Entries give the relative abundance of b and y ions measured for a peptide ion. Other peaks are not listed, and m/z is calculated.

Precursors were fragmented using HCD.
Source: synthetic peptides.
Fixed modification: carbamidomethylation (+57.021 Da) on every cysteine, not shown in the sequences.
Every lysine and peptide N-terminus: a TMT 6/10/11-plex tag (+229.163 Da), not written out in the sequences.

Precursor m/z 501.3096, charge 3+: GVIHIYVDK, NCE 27
318.705 100 b4^2+
375.247 51 b5^2+
376.276 12 y1
377.221 2 y4^2+
386.260 2 b2
433.763 3 y5^2+
456.779 28 b6^2+
491.303 30 y2
499.344 27 b3
502.292 3 y6^2+
506.313 11 b7^2+
563.827 4 b8^2+
590.371 39 y3
636.403 30 b4
749.487 2 b5
753.434 52 y4
866.518 7 y5

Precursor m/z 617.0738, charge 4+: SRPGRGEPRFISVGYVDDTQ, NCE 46
147.076 100 y1
237.155 3 b2^2+
248.124 21 y2
314.192 3 b4^2+
317.202 6 b1
356.203 1 b8^3+
392.243 6 b5^2+
408.237 8 b9^3+
420.754 4 b6^2+
457.260 3 b10^3+
473.303 7 b2
485.275 15 b7^2+
494.955 1 b11^3+
523.965 6 b12^3+
533.801 1 b8^2+
556.988 6 b13^3+
575.995 25 b14^3+
627.378 3 b4
630.350 6 b15^3+
663.372 6 b16^3+
685.386 1 b10^2+
701.715 3 b17^3+
741.928 1 b11^2+
834.978 1 b13^2+
863.489 8 b14^2+
945.021 1 b15^2+
969.543 1 b7

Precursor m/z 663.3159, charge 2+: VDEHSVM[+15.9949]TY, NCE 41
182.081 7 y1
283.129 5 y2
329.239 5 b1
355.687 54 b4^2+
399.203 49 b5^2+
430.164 1 y3
444.266 54 b2
448.737 4 b6^2+
522.255 3 b7^2+
573.308 100 b3
710.367 24 b4
797.399 19 b5
896.468 2 b6